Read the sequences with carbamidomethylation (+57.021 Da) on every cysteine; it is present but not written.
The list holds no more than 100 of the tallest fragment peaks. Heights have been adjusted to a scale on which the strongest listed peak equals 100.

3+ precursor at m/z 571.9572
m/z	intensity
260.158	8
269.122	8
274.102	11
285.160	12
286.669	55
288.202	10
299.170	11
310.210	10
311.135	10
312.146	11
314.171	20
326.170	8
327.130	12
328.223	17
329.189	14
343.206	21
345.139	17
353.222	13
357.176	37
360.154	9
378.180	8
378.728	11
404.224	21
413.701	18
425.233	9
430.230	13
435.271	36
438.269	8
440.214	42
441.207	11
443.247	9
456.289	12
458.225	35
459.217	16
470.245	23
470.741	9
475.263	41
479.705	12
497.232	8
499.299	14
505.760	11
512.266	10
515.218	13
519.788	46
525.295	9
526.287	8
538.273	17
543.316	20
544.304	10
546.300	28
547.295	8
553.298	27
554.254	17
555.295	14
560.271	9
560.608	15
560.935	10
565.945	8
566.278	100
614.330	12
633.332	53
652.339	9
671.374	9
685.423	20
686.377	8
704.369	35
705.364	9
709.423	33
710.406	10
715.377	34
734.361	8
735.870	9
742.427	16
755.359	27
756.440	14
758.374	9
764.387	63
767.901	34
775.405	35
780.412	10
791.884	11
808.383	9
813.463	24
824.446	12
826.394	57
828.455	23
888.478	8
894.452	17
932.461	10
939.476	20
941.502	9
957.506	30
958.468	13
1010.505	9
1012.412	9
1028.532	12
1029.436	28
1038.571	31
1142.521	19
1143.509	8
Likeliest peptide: WGGRENEEAIHFLR, 90%
Molecular formula: C76H112N24O22 | Calculated mass: 1712.8383 Da | Mass error: +6.7 ppm | Matched intensity: 25% | Protein: 1,4-alpha-glucan branching enzyme GlgB (glgB, Q1D654) | Location: 436-449 | Measured neutral mass: 1712.850 Da | Order not shown by the fragments: G3-E7, L13-R14
Fragment ions:
precursor-NH3^3+: 566.278
y13^2+: 764.387
y4^2+: 286.669
y3: 435.271
b9: 1029.436
y5^2+: 343.206
int(EAI): 314.171
y5: 685.423
b10: 1142.521
y4-NH3: 555.295
y6: 756.440
b9^2+: 515.218
b8^2+: 479.705
y6^2+: 378.728
y2: 288.202
y7^2+: 443.247
y12^2+: 735.870
b9-NH3: 1012.412
precursor-H2O^3+: 565.945

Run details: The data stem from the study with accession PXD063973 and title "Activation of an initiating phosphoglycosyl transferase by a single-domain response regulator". The sample analysed here came from Myxococcus xanthus DK 1622. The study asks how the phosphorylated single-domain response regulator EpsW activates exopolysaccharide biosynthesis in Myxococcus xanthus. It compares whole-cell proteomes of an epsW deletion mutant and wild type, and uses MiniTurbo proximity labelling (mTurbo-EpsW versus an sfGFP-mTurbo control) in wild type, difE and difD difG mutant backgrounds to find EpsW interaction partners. The sample: strain: DK1622 background; material: cells. Proteins were proteolysed with trypsin. Note that the data were acquired on Orbitrap Exploris 480 with HCD fragmentation.